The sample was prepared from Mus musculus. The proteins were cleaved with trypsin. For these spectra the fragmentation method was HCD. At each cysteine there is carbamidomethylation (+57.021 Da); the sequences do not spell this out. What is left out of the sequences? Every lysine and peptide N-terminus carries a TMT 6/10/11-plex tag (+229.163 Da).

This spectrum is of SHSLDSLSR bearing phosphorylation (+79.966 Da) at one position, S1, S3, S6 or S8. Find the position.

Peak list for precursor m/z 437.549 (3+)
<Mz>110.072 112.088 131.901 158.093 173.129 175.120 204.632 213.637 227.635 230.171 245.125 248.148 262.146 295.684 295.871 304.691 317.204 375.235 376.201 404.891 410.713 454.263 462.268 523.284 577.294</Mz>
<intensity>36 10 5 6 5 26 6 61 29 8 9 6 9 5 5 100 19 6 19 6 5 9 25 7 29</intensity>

Placement on S3 fits b2++ at 227.635, b1 at 317.204 and b2 at 454.263; placement on S1 does not. Looking at y4 at 462.268 and y5 at 577.294, the match is with S3, not with S6. Placement on S3 fits y3 at 375.235, y4 at 462.268 and y5 at 577.294; placement on S8 does not. The modification is located at S3, i.e. SHS[Phospho]LDSLSR.

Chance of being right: 99%
Peak annotations: y1 (175.120); y3 (375.235); y4 (462.268); y5 (577.294); b1 (317.204); b2 (454.263); b2++ (227.635); y1-NH3 (158.093); y2-NH3 (245.125); b3-H3PO4 (523.284); b5-H3PO4++ (376.201); precursor-H3PO4+++ (404.891); H immonium (110.072); R-NH3 immonium (112.088); tag ion (230.171)